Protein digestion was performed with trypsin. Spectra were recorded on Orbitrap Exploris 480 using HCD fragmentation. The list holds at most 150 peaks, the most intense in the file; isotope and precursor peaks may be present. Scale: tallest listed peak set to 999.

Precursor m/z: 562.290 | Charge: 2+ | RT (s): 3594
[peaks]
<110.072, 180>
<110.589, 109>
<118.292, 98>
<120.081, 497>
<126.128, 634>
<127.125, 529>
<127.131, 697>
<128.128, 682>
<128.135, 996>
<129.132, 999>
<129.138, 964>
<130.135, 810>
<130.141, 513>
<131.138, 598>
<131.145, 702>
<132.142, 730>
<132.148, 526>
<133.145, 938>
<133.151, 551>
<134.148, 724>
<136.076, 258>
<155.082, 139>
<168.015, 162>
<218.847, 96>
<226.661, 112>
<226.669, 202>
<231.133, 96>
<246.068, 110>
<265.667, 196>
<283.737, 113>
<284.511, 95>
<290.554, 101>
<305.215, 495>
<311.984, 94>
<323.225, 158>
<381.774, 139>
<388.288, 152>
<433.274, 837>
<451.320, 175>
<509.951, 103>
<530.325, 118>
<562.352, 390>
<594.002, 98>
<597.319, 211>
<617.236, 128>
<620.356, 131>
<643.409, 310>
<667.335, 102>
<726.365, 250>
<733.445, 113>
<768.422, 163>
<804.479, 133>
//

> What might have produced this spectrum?
(+304.21)-QPLLEAC(+45.99)
Probability: 90%

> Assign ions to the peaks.
| m/z | ion |
|---|---|
| 126.128 | reporter ion |
| 127.125 | reporter ion |
| 127.131 | reporter ion |
| 128.128 | reporter ion |
| 128.135 | reporter ion |
| 129.132 | reporter ion |
| 129.138 | reporter ion |
| 130.135 | reporter ion |
| 130.141 | reporter ion |
| 131.138 | reporter ion |
| 131.145 | reporter ion |
| 132.142 | reporter ion |
| 132.148 | reporter ion |
| 133.145 | reporter ion |
| 133.151 | reporter ion |
| 134.148 | reporter ion |
| 168.015 | y1 |
| 305.215 | cleaved tag |
| 433.274 | b1 |
| 530.325 | b2 |
| 643.409 | b3 |

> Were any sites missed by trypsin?
Missed cleavages: none.

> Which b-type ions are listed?
b1, b2 and b3.

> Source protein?
Probable cysteine--tRNA ligase, mitochondrial (CARS2, Q9HA77), residues 520 to 526.